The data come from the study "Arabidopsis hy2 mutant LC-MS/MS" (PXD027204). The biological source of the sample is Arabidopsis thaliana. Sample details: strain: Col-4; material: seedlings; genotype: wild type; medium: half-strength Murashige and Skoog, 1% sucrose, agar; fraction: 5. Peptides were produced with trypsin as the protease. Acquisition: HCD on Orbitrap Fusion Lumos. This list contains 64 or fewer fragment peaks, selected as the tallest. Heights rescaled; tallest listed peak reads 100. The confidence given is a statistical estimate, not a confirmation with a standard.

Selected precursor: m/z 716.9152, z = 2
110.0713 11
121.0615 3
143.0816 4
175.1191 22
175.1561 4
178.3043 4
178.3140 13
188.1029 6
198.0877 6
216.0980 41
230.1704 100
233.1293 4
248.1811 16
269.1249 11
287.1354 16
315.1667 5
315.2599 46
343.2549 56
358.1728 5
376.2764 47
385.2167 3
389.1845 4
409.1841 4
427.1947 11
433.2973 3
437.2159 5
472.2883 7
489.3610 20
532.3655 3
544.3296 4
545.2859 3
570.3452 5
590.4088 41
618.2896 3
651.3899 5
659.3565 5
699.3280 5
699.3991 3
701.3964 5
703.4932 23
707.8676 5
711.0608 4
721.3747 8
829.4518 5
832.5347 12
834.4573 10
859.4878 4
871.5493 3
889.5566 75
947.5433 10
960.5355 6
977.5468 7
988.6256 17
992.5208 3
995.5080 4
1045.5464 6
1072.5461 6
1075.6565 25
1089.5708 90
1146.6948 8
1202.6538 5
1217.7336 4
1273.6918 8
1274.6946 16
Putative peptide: NTAASVGEITLK[TMT6plex]
P(correct): 0.99
Runners-up: none
Modifications: a TMT 6/10/11-plex tag on K12; Elemental formula: C59[13C]4H110N15[15N]O21; Bonds covered: 10 of 11; Order not fixed by the main ion series: N1-T2
Annotated peaks:
m/z 376.2764: y1
m/z 489.3610: y2
m/z 590.4088: y3
m/z 703.4932: y4
m/z 832.5347: y5
m/z 889.5566: y6
m/z 988.6256: y7
m/z 1075.6565: y8
m/z 1146.6948: y9
m/z 1217.7336: y10
m/z 216.0980: b2
m/z 287.1354: b3
m/z 358.1728: b4
m/z 871.5493: y6-H2O
m/z 198.0877: b2-H2O
m/z 269.1249: b3-H2O
m/z 427.1947: b5-H2O
m/z 188.1029: a2
m/z 143.0816: internal AA
m/z 315.1667: internal ASVG
m/z 230.1704: cleaved tag